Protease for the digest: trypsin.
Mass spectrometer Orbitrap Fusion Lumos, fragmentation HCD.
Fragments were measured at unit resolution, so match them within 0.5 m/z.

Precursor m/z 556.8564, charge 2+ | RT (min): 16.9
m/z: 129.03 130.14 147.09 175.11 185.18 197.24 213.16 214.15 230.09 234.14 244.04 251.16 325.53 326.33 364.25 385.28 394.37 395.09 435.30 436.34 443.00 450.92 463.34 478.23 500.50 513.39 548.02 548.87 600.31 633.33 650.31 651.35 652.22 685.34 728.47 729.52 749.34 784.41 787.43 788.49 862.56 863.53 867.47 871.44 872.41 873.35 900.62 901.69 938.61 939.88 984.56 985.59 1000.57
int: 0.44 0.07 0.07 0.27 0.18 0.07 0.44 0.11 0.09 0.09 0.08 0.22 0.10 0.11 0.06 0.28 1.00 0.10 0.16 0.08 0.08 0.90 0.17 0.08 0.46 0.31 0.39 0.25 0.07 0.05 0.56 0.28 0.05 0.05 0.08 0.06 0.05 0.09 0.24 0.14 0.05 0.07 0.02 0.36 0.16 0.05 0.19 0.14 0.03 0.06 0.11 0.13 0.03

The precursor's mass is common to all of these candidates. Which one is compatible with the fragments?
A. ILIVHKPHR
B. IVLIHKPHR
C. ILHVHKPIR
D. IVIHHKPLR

Answer D: IVIHHKPLR. How many b and y ions match? 3 for A, 9 for B, 12 for C and 17 for D.

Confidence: 99%
Labelled peaks:
m/z 394.37: y6(2+)
m/z 450.92: y7(2+)
m/z 650.31: y5
m/z 500.50: y8(2+)
m/z 213.16: b2
m/z 548.02: p-H2O(2+)
m/z 513.39: y4
m/z 651.35: y5 isotope
m/z 385.28: y3
m/z 175.11: y1
m/z 787.43: y6
m/z 900.62: y7
m/z 185.18: a2
m/z 463.34: b4
m/z 435.30: a4
m/z 788.49: y6 isotope
m/z 326.33: b3
m/z 728.47: b6
m/z 600.31: b5
m/z 633.33: y5-NH3
m/z 938.61: b8